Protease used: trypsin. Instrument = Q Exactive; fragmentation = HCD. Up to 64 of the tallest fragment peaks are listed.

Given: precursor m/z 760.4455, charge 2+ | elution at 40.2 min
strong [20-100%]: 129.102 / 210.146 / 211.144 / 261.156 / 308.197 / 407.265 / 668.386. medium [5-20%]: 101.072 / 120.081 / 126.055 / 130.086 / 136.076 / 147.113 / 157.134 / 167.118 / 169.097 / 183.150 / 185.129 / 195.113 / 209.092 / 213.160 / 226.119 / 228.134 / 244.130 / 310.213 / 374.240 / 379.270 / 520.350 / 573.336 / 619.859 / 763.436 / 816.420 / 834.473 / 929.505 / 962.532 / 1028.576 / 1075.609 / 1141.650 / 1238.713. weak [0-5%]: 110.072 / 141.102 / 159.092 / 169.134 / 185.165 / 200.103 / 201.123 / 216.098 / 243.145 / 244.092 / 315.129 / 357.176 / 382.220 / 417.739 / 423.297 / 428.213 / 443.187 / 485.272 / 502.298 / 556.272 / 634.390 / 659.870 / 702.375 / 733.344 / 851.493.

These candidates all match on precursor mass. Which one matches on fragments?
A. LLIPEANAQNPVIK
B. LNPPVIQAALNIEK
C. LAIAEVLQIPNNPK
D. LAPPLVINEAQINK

D fits best.

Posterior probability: 99%
Ions assigned:
  101.072 Q immonium
  129.102 y(1)-H2O
  130.086 y(1)-NH3
  141.102 internal AP-CO
  147.113 y(1)
  157.134 a(2)
  167.118 b(2)-H2O
  169.097 internal AP
  183.150 internal PL-CO
  185.129 b(2)
  185.165 internal LV-CO
  195.113 internal PP
  200.103 internal AQ
  211.144 internal PL
  213.160 internal LV
  216.098 internal NE-CO
  228.134 internal IN
  243.145 y(2)-H2O
  244.092 internal NE
  244.130 y(2)-NH3
  261.156 y(2)
  308.197 internal PPL
  310.213 internal PLV
  315.129 internal NEA
  357.176 internal INE
  374.240 y(3)
  407.265 internal PPLV
  423.297 internal PLVI
  428.213 internal INEA
  443.187 internal NEAQ
  485.272 y(4)-NH3
  502.298 y(4)
  520.350 internal PPLVI
  573.336 y(5)
  619.859 y(11)++
  634.390 internal PPLVIN
  659.870 y(12)-NH3++
  668.386 y(12)++
  702.375 y(6)
  816.420 y(7)
  929.505 y(8)
  1028.576 y(9)
  1141.650 y(10)
  1238.713 y(11)